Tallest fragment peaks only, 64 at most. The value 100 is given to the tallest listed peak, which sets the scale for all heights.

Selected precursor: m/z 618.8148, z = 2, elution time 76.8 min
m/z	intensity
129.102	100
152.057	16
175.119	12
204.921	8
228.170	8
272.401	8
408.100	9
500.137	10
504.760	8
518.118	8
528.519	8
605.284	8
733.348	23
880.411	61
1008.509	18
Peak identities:
m/z 175.119: y_1
m/z 880.411: y_8
Top candidate: KDLGFIDEGSR - 60%
Precursor neutral mass: 1235.615 Da

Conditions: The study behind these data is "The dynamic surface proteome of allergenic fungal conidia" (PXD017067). Conditions of this sample: strain: CEA10; material: resting conidia. Proteolytic enzyme: trypsin. MS instrument: Q Exactive.